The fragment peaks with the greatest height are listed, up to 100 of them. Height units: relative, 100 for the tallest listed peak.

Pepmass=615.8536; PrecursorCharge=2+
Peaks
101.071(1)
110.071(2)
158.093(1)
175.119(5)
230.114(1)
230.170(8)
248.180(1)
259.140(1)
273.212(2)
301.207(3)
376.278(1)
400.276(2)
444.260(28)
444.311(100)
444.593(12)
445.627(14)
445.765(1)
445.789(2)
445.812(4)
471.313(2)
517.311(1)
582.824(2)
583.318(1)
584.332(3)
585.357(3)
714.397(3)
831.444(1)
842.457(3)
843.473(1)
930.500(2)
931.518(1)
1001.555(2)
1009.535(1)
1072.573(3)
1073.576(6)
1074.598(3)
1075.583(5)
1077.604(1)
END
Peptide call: (tmt)-AVANEQLTR
How sure: 0.90
Modified residues: a TMT 6/10/11-plex tag on the N-terminus | Monoisotopic mass: 1229.6931 Da | Explained intensity: 16% | Cleavages seen: 7 of 8 | Neutral mass: 1229.693 Da | Order not fixed by the main ion series: L7-T8
Fragment assignments: 101.071: imm. Q, 158.093: y1-NH3, 175.119: y1, 230.170: tag ion, 259.140: y2-NH3, 273.212: a1, 301.207: b1, 400.276: b2, 471.313: b3, 517.311: y4, 585.357: b4, 714.397: b5, 842.457: b6, 930.500: y8

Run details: Sample species: Rattus norvegicus. Conditions of this sample: strain: INS-1E; material: cell lysate; medium: Krebs-Ringer bicarbonate HEPES buffer; multiplexed conditions: high glucose 16.7 mM and low glucose 2.5 mM at 5, 30 and 60 min. Peptides were produced with trypsin as the protease. Data were collected on LTQ Orbitrap Elite.